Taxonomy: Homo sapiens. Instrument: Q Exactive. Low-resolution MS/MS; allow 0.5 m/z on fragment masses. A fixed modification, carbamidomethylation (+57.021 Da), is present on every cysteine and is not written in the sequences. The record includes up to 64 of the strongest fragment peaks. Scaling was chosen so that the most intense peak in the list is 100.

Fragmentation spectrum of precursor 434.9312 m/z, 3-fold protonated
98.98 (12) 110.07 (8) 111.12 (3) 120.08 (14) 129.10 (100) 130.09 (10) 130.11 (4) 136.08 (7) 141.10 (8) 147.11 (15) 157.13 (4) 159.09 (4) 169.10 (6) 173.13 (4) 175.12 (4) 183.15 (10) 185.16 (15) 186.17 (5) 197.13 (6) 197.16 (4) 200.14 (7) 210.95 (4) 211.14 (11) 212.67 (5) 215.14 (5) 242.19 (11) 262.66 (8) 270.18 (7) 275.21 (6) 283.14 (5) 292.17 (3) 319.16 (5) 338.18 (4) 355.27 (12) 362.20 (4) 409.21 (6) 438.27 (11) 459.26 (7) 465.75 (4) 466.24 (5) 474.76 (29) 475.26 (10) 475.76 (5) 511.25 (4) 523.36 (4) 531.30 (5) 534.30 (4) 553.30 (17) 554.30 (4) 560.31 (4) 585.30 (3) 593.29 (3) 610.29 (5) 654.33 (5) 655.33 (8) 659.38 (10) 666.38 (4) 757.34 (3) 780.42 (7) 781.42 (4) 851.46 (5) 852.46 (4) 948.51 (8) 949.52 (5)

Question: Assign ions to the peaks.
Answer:
mz,ion
129.10,y1-H2O+
474.76,y8++
147.11,y1+
355.27,b3+
655.33,b6+
948.51,y8+
136.08,imm. Y
409.21,b4-NH3+
275.21,y2+
949.52,y8+ 13C

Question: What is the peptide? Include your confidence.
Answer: [Acetyl]-LKAAKTIYPQK - 0.98

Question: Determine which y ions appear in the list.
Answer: y1, y2 and y8.